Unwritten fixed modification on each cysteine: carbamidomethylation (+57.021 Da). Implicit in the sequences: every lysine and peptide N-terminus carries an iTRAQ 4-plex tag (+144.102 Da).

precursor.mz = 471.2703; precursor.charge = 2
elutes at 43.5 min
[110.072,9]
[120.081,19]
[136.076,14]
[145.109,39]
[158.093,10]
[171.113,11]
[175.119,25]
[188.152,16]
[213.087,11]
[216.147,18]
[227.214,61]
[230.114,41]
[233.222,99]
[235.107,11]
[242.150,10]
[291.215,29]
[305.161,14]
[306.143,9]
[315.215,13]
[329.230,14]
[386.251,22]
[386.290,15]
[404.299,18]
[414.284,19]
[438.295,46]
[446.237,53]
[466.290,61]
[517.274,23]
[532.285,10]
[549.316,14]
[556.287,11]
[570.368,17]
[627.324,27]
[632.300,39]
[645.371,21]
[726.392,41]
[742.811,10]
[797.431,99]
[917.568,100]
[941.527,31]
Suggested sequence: AVAYAFR
Assignment confidence: 0.99
PTMs: only the fixed ones | Elemental formula: C42[13C]3H68N11[15N]O10 | Explained intensity: 28% | Backbone bonds with an ion: 5 of 6 | From protein: Bifunctional (P)ppGpp synthetase II and guanosine-3',5'-bis pyrophosphate 3'-pyrophosphohydrolase (spoT, A0AAQ1E6N3) | Protein positions: 39-45 | Observed mass: 940.526 Da | Residues the ladder does not order: A5-F6
Annotated peaks:
[110.072,9] ?
[120.081,19] imm F
[136.076,14] imm Y
[145.109,39] intact tag
[158.093,10] y(1)-NH3
[171.113,11] ?
[175.119,25] y(1)
[188.152,16] a(1)
[213.087,11] ?
[216.147,18] b(1)
[227.214,61] ?
[230.114,41] ?
[233.222,99] ?
[235.107,11] ?
[242.150,10] ?
[291.215,29] ?
[305.161,14] y(2)-NH3
[306.143,9] int AYA
[315.215,13] b(2)
[329.230,14] ?
[386.251,22] b(3)
[386.290,15] ?
[404.299,18] ?
[414.284,19] ?
[438.295,46] ?
[446.237,53] ?
[466.290,61] ?
[517.274,23] ?
[532.285,10] ?
[549.316,14] b(4)
[556.287,11] y(4)
[570.368,17] ?
[627.324,27] y(5)
[632.300,39] ?
[645.371,21] ?
[726.392,41] y(6)
[742.811,10] ?
[797.431,99] ?
[917.568,100] ?
[941.527,31] prec

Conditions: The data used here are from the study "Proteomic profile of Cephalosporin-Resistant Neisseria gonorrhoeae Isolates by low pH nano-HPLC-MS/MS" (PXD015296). Taxonomy: Neisseria gonorrhoeae. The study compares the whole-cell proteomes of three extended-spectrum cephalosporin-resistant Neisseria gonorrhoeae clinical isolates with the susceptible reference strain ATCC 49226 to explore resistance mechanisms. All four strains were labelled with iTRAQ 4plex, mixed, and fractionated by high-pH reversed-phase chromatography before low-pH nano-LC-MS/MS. Sample details: material: cells; medium: GC agar; time: 20 h growth; extract: whole-cell lysate, tryptic peptides; itraq channels: reference strain ATCC 49226 (114) and three cephalosporin-resistant clinical isolates (115, 116, 117). The proteins underwent trypsin digestion. What were the spectra measured on? Q Exactive.